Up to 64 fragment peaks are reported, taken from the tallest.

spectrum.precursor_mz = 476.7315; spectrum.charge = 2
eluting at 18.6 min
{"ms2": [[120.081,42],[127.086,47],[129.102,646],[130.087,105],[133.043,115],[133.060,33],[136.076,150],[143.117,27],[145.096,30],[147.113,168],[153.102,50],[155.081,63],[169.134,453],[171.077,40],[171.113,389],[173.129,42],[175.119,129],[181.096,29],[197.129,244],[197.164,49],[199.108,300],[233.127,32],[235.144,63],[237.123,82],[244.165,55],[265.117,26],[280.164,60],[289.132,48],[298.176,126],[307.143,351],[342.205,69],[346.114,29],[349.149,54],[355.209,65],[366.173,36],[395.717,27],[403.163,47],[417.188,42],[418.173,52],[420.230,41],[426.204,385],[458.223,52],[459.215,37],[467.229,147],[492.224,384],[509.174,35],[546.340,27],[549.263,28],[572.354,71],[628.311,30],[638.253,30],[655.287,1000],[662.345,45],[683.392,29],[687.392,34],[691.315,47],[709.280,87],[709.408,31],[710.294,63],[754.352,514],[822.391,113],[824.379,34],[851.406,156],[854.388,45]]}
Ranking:
#1 TPVYGQC(cam)K (confidence 0.99)
Precursor mass error: +0.0 ppm
Intensity explained: 74%
Protein's organism: Dicentrarchus labrax
Observed mass: 951.448 Da
Termini: one end was not made by the enzyme
Fragment matches:
y5: 655.287
y1-H2O: 129.102
y6: 754.352
internal PV-CO: 169.134
a2: 171.113
y7(2+): 426.204
y4: 492.224
y2: 307.143
b2: 199.108
internal PV: 197.129
y1: 147.113
y7: 851.406
imm. Y: 136.076
b3: 298.176
imm. C(cam): 133.043
y1-NH3: 130.087
b3-H2O: 280.164
internal YGQ: 349.149
y3-NH3: 418.173
y2-H2O: 289.132
y3-H2O: 417.188
b6-H2O: 628.311
b2-H2O: 181.096

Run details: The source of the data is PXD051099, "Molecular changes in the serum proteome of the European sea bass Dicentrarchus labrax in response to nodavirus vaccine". The sample derives from Dicentrarchus labrax. Sample details: material: blood serum. The enzyme used for digestion was trypsin. Instrument of acquisition: Orbitrap Exploris 480.